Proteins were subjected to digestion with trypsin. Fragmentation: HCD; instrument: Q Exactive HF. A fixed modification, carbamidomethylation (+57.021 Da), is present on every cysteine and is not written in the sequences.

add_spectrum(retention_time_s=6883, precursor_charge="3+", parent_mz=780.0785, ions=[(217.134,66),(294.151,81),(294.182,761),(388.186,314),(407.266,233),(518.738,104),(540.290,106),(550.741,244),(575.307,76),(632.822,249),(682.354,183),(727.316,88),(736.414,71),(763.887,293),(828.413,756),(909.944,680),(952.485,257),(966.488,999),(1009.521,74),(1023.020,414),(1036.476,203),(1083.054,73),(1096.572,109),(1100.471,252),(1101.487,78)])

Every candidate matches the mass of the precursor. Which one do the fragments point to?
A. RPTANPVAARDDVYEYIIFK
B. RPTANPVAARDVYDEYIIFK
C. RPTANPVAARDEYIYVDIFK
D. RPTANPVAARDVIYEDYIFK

A.

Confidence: confident, 99%
Peak labels: 966.488 -> b17²⁺; 294.182 -> y2; 828.413 -> b15²⁺; 909.944 -> b16²⁺; 1023.020 -> b18²⁺; 763.887 -> b14²⁺; 632.822 -> b12²⁺; 407.266 -> y3; 682.354 -> b13²⁺; 1096.572 -> b19²⁺; 540.290 -> b5; 575.307 -> b11²⁺; 1083.054 -> y19-NH3²⁺; 736.414 -> b7